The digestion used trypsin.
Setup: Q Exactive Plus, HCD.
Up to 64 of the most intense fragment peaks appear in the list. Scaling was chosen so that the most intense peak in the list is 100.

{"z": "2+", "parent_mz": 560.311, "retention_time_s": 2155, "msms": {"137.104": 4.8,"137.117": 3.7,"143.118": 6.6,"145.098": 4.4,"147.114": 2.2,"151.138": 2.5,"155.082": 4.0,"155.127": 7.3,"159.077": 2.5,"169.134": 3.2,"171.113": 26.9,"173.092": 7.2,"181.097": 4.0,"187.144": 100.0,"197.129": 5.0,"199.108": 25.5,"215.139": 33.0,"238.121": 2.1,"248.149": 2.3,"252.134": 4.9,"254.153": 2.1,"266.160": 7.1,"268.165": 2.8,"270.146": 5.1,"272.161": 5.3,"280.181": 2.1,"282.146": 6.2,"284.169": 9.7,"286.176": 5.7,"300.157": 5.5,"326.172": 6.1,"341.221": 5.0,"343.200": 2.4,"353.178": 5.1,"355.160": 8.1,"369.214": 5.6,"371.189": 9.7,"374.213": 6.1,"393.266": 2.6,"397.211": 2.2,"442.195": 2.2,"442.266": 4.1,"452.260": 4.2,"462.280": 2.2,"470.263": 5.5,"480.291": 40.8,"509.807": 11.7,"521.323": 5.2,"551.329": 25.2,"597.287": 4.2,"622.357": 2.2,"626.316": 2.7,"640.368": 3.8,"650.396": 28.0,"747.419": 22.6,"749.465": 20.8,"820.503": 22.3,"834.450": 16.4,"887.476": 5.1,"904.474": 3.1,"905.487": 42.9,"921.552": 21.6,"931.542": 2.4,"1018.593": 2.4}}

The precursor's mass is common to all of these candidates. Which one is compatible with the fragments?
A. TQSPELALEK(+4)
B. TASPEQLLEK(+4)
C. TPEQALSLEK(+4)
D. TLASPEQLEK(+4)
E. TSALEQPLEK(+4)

D - TLASPEQLEK(+4). b and y ions that find a matching peak: 3 for A, 4 for B, 5 for C, 11 for D and 6 for E.

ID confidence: high, 99%
Peak assignments: {"a(2)": 187.14, "y(8)": 905.49, "b(2)": 215.14, "y(6)": 747.42, "y(7)": 834.45, "int(PEQ)": 355.16, "y(6)++": 374.21, "b(3)": 286.18, "int(LASP)": 369.21, "b(5)": 470.26, "int(LAS)": 272.16, "y(4)": 521.32, "y(8)-H2O": 887.48, "b(2)-H2O": 197.13, "int(PEQLE)": 597.29, "a(5)": 442.27, "b(3)-H2O": 268.17, "y(3)": 393.27, "y(1)": 151.14, "int(SPEQ)": 442.20, "y(2)": 280.18}